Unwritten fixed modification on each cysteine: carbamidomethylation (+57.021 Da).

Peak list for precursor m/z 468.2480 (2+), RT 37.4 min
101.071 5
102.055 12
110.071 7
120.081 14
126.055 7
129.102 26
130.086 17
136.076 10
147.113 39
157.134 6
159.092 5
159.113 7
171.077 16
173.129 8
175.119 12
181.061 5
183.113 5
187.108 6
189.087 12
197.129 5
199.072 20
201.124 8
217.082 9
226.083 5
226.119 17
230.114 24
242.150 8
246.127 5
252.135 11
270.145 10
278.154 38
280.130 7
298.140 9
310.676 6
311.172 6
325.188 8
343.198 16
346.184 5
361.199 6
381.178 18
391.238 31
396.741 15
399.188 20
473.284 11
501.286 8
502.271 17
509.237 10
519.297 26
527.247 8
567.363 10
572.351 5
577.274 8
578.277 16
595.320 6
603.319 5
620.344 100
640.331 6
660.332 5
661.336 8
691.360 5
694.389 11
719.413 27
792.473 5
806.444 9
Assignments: 147.113 is y1 +K, 278.154 is y2 +M, 391.238 is y3 +I, 519.297 is y4 +Q, 620.344 is y5 +T, 310.676 is y5(2+), 719.413 is y6 +V, 806.444 is y7 +S, 217.082 is b2 +ES, 129.102 is y1-H2O, 130.086 is y1-NH3, 501.286 is y4-H2O, 502.271 is y4-NH3, 603.319 is y5-NH3, 199.072 is b2-H2O, 298.140 is b3-H2O, 399.188 is b4-H2O, 527.247 is b5-H2O, 640.331 is b6-H2O, 102.055 is a1, 189.087 is a2, 159.113 is SV-CO internal, 173.129 is VT-CO internal, 183.113 is VT-H2O internal, 187.108 is SV internal, 201.124 is VT internal, 230.114 is TQ internal, 242.150 is QI internal, 325.188 is TQI-H2O internal, 343.198 is TQI internal, 101.071 is imm Q
Proposed peptide: ESVTQIMK (high)
Molecular formula: C39H70N10O14S
Theoretical neutral mass: 934.4794 Da
Error: +2.2 ppm
Matched intensity: 65%
Source protein: Sphingosine-1-phosphate lyase 1 (Sgpl1, A0A9J7F126)
Position in protein: 574-581
Taxon: Cricetulus griseus

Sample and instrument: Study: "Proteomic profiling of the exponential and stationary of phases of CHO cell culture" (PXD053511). Source species: Cricetulus griseus. Sample conditions: strain: CHO-K1GS (non-antibody producing); material: cell pellet; medium: CD FortiCHO with 4 mM L-glutamine; treatment: cycloheximide before harvest; dose: 100 µg/ml for 5 min; time: 96 h (exponential phase). The digest was prepared with trypsin. MS instrument: Orbitrap Eclipse | fragmentation: HCD.